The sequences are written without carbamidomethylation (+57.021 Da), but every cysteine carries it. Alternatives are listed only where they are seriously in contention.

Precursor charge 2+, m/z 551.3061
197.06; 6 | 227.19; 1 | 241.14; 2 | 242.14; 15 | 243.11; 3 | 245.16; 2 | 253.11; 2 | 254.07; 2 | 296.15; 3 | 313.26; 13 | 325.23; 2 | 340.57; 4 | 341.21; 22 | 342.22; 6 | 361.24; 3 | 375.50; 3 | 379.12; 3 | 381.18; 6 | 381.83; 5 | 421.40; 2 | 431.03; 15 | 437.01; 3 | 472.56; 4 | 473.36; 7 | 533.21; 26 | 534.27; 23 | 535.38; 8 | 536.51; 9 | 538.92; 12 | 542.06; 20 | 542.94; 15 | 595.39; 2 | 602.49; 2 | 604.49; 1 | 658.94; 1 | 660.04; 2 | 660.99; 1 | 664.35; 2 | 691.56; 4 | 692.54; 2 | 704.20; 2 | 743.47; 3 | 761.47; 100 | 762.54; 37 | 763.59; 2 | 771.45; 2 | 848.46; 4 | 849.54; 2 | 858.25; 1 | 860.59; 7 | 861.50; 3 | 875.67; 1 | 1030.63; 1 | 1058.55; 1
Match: AAVVPLGTW[Dioxidation]R, probability 0.35 / anything else, probability 0.65
Observed mass: 1100.598 Da
Fragment annotation: y6 = 761.47, y6 isotope = 762.54, y4-H2O or b6-H2O = 533.21, b4 = 341.21, precursor-H2O++ = 542.06, y7++ = 431.03, b3 = 242.14, a4 = 313.26, y7 = 860.59, y6++ = 381.18, b8-H2O = 691.56, y7 isotope = 861.50, y6-H2O = 743.47, y5 = 664.35, b8-H2O isotope = 692.54

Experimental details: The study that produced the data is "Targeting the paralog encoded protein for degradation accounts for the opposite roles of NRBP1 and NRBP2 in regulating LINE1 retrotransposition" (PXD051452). The biological material was derived from Homo sapiens. Conditions of this sample: strain: MCF-7; material: cells; extract: immunoprecipitate, in-gel trypsin digest. Digested with trypsin. Fragments were measured at unit resolution, so match them within 0.5 m/z.